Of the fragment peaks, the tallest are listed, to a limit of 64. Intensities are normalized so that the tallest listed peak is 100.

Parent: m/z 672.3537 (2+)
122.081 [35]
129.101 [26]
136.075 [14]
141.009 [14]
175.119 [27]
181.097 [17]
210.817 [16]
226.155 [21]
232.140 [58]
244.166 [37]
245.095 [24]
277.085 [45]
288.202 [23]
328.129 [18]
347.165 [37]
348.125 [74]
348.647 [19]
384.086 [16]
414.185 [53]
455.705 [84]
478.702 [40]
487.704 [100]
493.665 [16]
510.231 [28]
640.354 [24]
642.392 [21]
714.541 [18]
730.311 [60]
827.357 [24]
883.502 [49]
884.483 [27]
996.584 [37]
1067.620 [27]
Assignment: M[+15.9949]EALGNAPTAKPK
Confidence: 90%
Mods: oxidation on M1
Formula: C57H98N16O19S
Calculated mass: 1342.6915 Da
Bonds covered: 4 of 12
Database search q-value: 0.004
Order not fixed by the main ion series: M1-E2, G5-K11, P12-K13
Peak labels: 348.125 b3; 883.502 y9; 277.085 b2; 244.166 y2; 996.584 y10; 1067.620 y11; 129.101 y1-H2O; 640.354 prec-CH4SO++; 226.155 y2-H2O

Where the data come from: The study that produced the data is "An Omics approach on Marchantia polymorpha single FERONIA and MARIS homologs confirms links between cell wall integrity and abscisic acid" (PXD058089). The material is from Marchantia polymorpha. Sample details: run type: fraction series; material: thallus with rhizoids; pooled conditions: Tak-1, Tak-2, Mpfer-1, Mpmri-1; extract: strong cation exchange fractionation; fraction: SCX fraction 6. Digested with trypsin. For these measurements the instrument was Q Exactive Plus and fragmentation was done by HCD.